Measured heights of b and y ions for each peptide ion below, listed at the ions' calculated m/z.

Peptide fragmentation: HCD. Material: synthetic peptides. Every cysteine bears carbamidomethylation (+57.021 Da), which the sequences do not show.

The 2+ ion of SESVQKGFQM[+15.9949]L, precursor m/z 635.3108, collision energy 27
132.102:60 (y1);217.082:999 (b2);279.137:789 (y2);304.114:539 (b3);403.182:130 (b4);407.196:180 (y3);432.217:20 (b8(2+));434.223:50 (y7(2+));483.758:30 (y8(2+));496.246:190 (b9(2+));
527.273:120 (y9(2+));531.241:150 (b5);554.264:50 (y4);569.763:370 (b10(2+));591.795:20 (y10(2+));611.286:110 (y5);659.336:80 (b6);716.357:90 (b7);739.381:529 (y6);863.426:330 (b8);
867.439:779 (y7);966.508:320 (y8);991.484:539 (b9);1053.540:999 (y9);1138.520:70 (b10)

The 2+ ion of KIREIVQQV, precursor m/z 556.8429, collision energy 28
118.086:40 (y1);242.186:10 (b2);246.145:300 (y2);370.245:110 (b6(2+));374.203:100 (y3);398.287:40 (b3);434.274:390 (b7(2+));473.272:30 (y4);498.303:919 (b8(2+));527.330:40 (b4);
640.414:220 (b5);739.482:729 (b6);867.541:999 (b7);871.500:90 (y7);984.584:80 (y8);995.600:80 (b8)

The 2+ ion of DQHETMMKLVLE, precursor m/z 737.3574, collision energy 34
148.060:609 (y1);244.093:180 (b2);261.145:999 (y2);360.213:60 (y3);381.152:649 (b3);501.213:140 (b8(2+));510.194:460 (b4);557.755:969 (b9(2+));601.392:70 (y5);607.289:300 (b10(2+));
611.242:390 (b5);615.815:170 (y10(2+));663.831:80 (b11(2+));742.282:599 (b6);873.323:709 (b7);964.521:70 (y8);1001.418:270 (b8);1093.563:50 (y9);1114.502:160 (b9);1213.570:120 (b10)

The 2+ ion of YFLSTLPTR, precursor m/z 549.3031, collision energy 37
175.119:330 (y1);276.167:40 (y2);311.139:360 (b2);373.219:230 (y3);486.303:150 (y4);587.351:270 (y5);674.383:889 (y6);787.467:999 (y7);822.440:40 (b7);934.536:170 (y8)

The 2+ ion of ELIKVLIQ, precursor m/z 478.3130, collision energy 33
147.076:999 (y1);243.134:160 (b2);260.160:180 (y2);356.218:40 (b3);373.245:30 (y3);484.313:50 (b4);583.381:110 (b5);600.408:160 (y5);696.465:120 (b6);713.492:120 (y6)

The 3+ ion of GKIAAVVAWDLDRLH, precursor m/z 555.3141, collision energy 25
156.077:250 (y1);186.124:749 (b2);299.208:250 (b3);327.190:62 (y5(2+));370.245:125 (b4);477.743:187 (y7(2+));513.262:187 (y8(2+));540.289:62 (y4);540.350:125 (b6);562.796:187 (y9(2+));
612.330:187 (y10(2+));639.419:125 (b7);647.849:312 (y11(2+));653.373:125 (y5);683.367:874 (y12(2+));710.456:125 (b8);739.909:999 (y13(2+));754.933:125 (b14(2+));768.400:250 (y6);954.479:125 (y7);
1025.516:125 (y8)

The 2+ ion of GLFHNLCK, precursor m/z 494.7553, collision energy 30
147.113:300 (y1);171.113:220 (b2);307.143:360 (y2);318.181:30 (b3);336.168:639 (y5(2+));341.687:30 (b6(2+));409.703:999 (y6(2+));420.228:130 (y3);455.240:110 (b4);466.245:150 (y7(2+));
534.270:589 (y4);569.283:150 (b5);671.329:779 (y5);682.367:230 (b6);818.398:539 (y6);842.398:120 (b7)

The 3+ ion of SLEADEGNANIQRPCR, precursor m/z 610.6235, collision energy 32
175.119:30 (y1);201.123:280 (b2);330.166:80 (b3);415.227:10 (y6(2+));432.202:60 (y3);472.248:30 (y7(2+));507.767:60 (y8(2+));564.788:60 (y9(2+));593.299:420 (y10(2+));657.820:549 (y11(2+));
715.334:460 (y12(2+));750.852:719 (y13(2+));815.374:999 (y14(2+))

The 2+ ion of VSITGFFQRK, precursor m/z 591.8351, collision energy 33
147.113:30 (y1);187.108:210 (b2);300.192:20 (b3);303.214:50 (y2);363.208:40 (y5(2+));391.719:90 (y6(2+));401.239:60 (b4);431.272:70 (y3);442.243:390 (y7(2+));498.785:200 (y8(2+));
542.301:320 (y9(2+));578.341:230 (y4);725.409:160 (y5);782.431:699 (y6);883.478:999 (y7);996.562:190 (y8);1083.595:170 (y9)